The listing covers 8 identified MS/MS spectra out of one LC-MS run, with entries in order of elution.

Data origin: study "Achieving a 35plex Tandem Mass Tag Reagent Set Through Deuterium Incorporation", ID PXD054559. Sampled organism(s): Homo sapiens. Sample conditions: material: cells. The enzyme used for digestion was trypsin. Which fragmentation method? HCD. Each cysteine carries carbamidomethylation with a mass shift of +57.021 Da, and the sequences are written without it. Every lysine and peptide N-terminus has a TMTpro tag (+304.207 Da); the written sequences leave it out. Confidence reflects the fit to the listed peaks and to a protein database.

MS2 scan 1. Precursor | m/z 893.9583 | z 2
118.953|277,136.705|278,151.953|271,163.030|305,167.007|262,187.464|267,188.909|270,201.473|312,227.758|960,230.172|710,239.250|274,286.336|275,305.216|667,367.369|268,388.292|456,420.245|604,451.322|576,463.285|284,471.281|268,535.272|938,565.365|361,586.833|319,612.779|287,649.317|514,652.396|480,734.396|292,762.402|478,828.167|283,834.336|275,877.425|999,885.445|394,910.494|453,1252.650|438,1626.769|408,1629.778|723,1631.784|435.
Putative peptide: DDNLDSGNSNK
Conf.: 99%
PTMs: only the fixed ones
Molecular formula: C60[13C]14H121N17[15N]4O29
Bonds covered: 8 of 10
Order taken from the database: S6-N8
Fragment ions:
* 451.322 = y1
* 565.365 = y2
* 652.396 = y3
* 910.494 = y6
* 1252.650 = y9
* 420.245 = b1
* 535.272 = b2
* 649.317 = b3
* 762.402 = b4
* 877.425 = b5
* 885.445 = p-17(2+)
* 305.216 = cleaved tag

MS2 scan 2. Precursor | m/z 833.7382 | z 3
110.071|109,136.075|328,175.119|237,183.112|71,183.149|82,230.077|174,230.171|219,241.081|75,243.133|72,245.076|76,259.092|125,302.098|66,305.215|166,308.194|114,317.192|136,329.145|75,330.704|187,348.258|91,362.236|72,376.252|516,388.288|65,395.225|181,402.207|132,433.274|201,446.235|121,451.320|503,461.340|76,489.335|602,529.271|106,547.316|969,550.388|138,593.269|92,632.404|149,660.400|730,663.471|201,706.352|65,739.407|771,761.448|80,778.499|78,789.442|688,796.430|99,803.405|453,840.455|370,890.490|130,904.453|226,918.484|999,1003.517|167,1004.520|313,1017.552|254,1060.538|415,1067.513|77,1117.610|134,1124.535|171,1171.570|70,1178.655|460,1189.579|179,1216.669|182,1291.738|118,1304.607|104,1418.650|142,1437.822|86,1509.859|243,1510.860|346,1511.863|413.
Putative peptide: GANLEEVNDEGYTPLM[Oxidation]EAAR
Conf.: 99%
PTMs: oxidation on M16
Molecular formula: C99[13C]7H168N26[15N]2O39S
Bonds covered: 16 of 19
Order taken from the database: N8-E10
Fragment ions:
* 175.119 = y1
* 317.192 = y3
* 446.235 = y4
* 593.269 = y5
* 706.352 = y6
* 803.405 = y7
* 402.207 = y7(2+)
* 904.453 = y8
* 1067.513 = y9
* 1124.535 = y10
* 362.236 = b1
* 433.274 = b2
* 547.316 = b3
* 660.400 = b4
* 789.442 = b5
* 918.484 = b6
* 1017.552 = b7
* 529.271 = y5-64
* 739.407 = y7-64
* 840.455 = y8-64
* 1003.517 = y9-64
* 1060.538 = y10-64
* 1189.579 = y11-64
* 1304.607 = y12-64
* 1418.650 = y13-64
* 632.404 = a4
* 761.448 = a5
* 890.490 = a6
* 302.098 = internal DEG
* 329.145 = internal VND
* 136.075 = Imm-Y
* 305.215 = cleaved tag

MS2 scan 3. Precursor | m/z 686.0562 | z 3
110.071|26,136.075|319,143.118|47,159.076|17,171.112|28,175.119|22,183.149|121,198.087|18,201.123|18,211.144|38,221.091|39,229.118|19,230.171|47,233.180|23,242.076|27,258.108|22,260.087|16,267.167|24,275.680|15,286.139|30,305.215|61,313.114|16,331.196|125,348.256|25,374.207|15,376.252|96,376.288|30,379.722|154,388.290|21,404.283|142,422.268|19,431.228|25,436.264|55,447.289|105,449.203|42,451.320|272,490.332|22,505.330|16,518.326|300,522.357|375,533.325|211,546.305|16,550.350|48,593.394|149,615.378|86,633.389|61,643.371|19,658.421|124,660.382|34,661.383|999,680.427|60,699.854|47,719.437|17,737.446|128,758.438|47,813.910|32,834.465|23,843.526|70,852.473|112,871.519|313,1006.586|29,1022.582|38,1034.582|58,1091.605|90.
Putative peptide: VEQPLYGLDGSAAK
Conf.: 99%
PTMs: only the fixed ones
Molecular formula: C80[13C]14H152N18[15N]4O28
Bonds covered: 13 of 13
Order taken from the database: none
Fragment ions:
* 451.320 = y1
* 522.357 = y2
* 593.394 = y3
* 680.427 = y4
* 737.446 = y5
* 852.473 = y6
* 1022.582 = y8
* 404.283 = b1
* 533.325 = b2
* 661.383 = b3
* 758.438 = b4
* 871.519 = b5
* 1034.582 = b6
* 1091.605 = b7
* 719.437 = y5-18
* 834.465 = y6-18
* 643.371 = b3-18
* 376.288 = a1
* 505.330 = a2
* 633.389 = a3
* 843.526 = a5
* 1006.586 = a6
* 143.118 = internal GL-28
* 159.076 = internal SA
* 171.112 = internal GL
* 183.149 = internal PL-28
* 201.123 = internal LD-28
* 211.144 = internal PL
* 221.091 = internal YG
* 229.118 = internal LD
* 242.076 = internal DGS-18
* 258.108 = internal EQ
* 260.087 = internal DGS
* 286.139 = internal GLD
* 374.207 = internal PLY
* 431.228 = internal PLYG
* 449.203 = internal YGLD
* 136.075 = Imm-Y
* 305.215 = cleaved tag

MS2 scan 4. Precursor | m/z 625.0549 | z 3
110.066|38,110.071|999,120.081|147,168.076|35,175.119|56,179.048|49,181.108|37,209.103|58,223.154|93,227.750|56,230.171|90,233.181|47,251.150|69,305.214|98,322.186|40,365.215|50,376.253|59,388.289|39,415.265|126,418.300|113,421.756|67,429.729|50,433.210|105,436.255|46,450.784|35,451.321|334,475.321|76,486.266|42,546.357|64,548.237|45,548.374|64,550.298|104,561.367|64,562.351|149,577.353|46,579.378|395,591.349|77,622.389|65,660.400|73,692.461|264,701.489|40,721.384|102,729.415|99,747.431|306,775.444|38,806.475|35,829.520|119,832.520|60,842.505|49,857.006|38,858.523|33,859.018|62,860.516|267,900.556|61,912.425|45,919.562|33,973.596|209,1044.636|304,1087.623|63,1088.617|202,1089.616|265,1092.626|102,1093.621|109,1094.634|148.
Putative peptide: LQGGSILAHIQK
Conf.: 99%
PTMs: only the fixed ones
Molecular formula: C72[13C]14H147N19[15N]4O22
Bonds covered: 10 of 11
Order taken from the database: none
Fragment ions:
* 451.321 = y1
* 579.378 = y2
* 692.461 = y3
* 829.520 = y4
* 415.265 = y4(2+)
* 900.556 = y5
* 450.784 = y5(2+)
* 418.300 = b1
* 546.357 = b2
* 660.400 = b4
* 747.431 = b5
* 860.516 = b6
* 973.596 = b7
* 1044.636 = b8
* 591.349 = b9(2+)
* 561.367 = y2-18
* 562.351 = y2-17
* 729.415 = b5-18
* 842.505 = b6-18
* 832.520 = a6
* 181.108 = internal AH-28
* 209.103 = internal AH
* 223.154 = internal HI-28
* 251.150 = internal HI
* 322.186 = internal LAH
* 110.071 = Imm-H
* 305.214 = cleaved tag

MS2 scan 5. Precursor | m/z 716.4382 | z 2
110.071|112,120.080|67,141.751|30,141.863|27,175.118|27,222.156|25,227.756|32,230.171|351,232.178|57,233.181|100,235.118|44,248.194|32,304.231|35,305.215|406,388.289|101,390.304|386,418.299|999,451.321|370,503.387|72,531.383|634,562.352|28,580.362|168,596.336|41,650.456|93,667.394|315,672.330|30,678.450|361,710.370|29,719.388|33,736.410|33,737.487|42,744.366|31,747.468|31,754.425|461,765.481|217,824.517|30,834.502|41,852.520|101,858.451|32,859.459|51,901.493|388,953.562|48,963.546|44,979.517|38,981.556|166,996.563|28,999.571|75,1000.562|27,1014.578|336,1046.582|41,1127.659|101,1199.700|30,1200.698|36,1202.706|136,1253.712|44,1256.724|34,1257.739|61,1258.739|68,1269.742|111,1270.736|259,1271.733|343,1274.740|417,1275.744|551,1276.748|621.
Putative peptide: LLFSSEK
Conf.: 99%
PTMs: only the fixed ones
Molecular formula: C54[13C]14H112N10[15N]4O18
Bonds covered: 6 of 6
Order taken from the database: none
Fragment ions:
* 451.321 = y1
* 580.362 = y2
* 667.394 = y3
* 754.425 = y4
* 901.493 = y5
* 1014.578 = y6
* 418.299 = b1
* 531.383 = b2
* 678.450 = b3
* 765.481 = b4
* 852.520 = b5
* 981.556 = b6
* 562.352 = y2-18
* 736.410 = y4-18
* 996.563 = y6-18
* 747.468 = b4-18
* 834.502 = b5-18
* 963.546 = b6-18
* 390.304 = a1
* 503.387 = a2
* 650.456 = a3
* 737.487 = a4
* 824.517 = a5
* 953.562 = a6
* 120.080 = Imm-F
* 305.215 = cleaved tag

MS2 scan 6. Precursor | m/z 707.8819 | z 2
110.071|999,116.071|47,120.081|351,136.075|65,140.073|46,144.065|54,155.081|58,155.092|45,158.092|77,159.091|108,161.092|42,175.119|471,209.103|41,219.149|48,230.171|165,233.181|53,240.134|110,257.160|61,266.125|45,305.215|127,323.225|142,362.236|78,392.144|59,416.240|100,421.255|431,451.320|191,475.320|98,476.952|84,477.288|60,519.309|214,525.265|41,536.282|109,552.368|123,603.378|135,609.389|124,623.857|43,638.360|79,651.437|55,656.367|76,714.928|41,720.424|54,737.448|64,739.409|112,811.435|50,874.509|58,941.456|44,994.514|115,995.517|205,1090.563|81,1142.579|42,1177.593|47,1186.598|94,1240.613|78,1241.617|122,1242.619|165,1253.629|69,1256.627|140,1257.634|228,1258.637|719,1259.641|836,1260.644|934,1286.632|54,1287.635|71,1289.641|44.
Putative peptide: GIQFEDFVR
Conf.: 90%
PTMs: only the fixed ones
Molecular formula: C59[13C]7H100N14[15N]2O18
Bonds covered: 6 of 8
Order taken from the database: F4-E5, F7-V8
Fragment ions:
* 175.119 = y1
* 421.255 = y3
* 536.282 = y4
* 362.236 = b1
* 475.320 = b2
* 603.378 = b3
* 994.514 = b6
* 158.092 = y1-17
* 257.160 = y2-17
* 120.081 = Imm-F
* 305.215 = cleaved tag

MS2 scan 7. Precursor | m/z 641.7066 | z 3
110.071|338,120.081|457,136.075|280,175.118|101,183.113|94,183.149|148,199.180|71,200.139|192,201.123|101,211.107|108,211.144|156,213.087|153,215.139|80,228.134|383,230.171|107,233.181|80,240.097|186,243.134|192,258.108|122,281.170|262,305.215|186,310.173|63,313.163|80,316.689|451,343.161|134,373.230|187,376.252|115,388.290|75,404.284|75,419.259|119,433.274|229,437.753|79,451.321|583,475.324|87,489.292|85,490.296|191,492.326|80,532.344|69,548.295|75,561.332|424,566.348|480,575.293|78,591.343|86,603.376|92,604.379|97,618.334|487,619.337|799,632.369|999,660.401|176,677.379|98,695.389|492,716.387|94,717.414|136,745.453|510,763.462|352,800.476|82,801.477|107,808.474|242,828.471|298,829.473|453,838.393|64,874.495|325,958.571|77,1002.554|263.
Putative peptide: QQALEQLLEDK
Conf.: 99%
PTMs: only the fixed ones
Molecular formula: C72[13C]14H145N17[15N]4O27
Bonds covered: 10 of 10
Order taken from the database: none
Fragment ions:
* 451.321 = y1
* 566.348 = y2
* 695.389 = y3
* 808.474 = y4
* 433.274 = b1
* 561.332 = b2
* 632.369 = b3
* 745.453 = b4
* 874.495 = b5
* 1002.554 = b6
* 677.379 = y3-18
* 604.379 = a3
* 305.215 = cleaved tag

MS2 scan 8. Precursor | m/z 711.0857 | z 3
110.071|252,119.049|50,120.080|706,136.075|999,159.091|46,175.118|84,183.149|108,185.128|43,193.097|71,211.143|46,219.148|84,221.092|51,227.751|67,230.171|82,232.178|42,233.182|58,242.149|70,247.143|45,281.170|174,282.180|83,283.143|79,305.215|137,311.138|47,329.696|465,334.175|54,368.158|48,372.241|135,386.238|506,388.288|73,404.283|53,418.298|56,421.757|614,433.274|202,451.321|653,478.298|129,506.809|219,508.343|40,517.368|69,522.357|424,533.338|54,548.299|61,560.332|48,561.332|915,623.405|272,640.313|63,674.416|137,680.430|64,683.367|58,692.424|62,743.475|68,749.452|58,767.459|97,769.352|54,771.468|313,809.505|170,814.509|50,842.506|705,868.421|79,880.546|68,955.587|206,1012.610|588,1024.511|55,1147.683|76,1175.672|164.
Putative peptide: QQPLALGYFVSTAK
Conf.: 99%
PTMs: only the fixed ones
Molecular formula: C87[13C]14H161N19[15N]4O26
Bonds covered: 11 of 13
Order taken from the database: P3-L4, V10-S11
Fragment ions:
* 451.321 = y1
* 522.357 = y2
* 623.405 = y3
* 809.505 = y5
* 433.274 = b1
* 561.332 = b2
* 771.468 = b4
* 842.506 = b5
* 955.587 = b6
* 1012.610 = b7
* 1175.672 = b8
* 692.424 = y4-18
* 533.338 = a2
* 743.475 = a4
* 814.509 = a5
* 1147.683 = a8
* 183.149 = internal PL-28
* 185.128 = internal LA
* 193.097 = internal GY-28
* 211.143 = internal PL
* 219.148 = internal FV-28
* 221.092 = internal GY
* 242.149 = internal ALG
* 247.143 = internal FV
* 282.180 = internal PLA
* 283.143 = internal YF-28
* 311.138 = internal YF
* 334.175 = internal LGY
* 368.158 = internal GYF
* 120.080 = Imm-F
* 136.075 = Imm-Y
* 305.215 = cleaved tag